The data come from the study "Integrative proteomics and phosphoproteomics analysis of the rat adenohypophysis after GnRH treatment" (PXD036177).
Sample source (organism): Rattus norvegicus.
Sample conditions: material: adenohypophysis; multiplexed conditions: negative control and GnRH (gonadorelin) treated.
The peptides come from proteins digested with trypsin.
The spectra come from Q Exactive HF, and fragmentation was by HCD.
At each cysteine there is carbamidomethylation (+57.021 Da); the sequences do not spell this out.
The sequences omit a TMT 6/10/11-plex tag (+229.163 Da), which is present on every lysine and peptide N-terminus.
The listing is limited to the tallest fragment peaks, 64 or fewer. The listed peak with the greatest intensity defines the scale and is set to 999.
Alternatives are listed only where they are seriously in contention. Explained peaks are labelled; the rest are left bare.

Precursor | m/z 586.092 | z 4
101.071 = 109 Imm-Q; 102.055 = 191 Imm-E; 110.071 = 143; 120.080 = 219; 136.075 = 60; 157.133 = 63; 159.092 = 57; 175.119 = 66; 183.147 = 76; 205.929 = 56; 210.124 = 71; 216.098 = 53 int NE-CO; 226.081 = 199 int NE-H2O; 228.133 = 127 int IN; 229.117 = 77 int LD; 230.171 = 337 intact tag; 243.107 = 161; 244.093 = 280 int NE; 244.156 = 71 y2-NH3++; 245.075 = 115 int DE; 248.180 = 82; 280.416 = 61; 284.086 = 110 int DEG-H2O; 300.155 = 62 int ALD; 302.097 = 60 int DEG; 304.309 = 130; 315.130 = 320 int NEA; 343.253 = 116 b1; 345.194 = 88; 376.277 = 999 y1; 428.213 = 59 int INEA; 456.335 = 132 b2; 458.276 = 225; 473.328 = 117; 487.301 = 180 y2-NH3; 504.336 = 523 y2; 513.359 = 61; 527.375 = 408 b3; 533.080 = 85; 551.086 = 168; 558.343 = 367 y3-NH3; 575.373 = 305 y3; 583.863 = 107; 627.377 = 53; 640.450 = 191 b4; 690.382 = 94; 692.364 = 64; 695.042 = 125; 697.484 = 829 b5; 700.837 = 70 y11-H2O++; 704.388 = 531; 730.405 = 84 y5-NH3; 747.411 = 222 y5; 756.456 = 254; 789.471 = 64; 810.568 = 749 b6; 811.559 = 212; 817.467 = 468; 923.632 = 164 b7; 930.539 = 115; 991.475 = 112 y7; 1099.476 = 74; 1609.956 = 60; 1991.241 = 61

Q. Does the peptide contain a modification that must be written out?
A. No modifications to list.

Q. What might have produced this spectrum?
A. ILAIGLINEALDEGDAQK
Conf.: very high, 99%

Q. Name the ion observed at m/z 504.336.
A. The peak at m/z 504.336 comes from y2, that is, the last 2 residues (QK), charge 1+.

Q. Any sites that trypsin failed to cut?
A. Count: 0.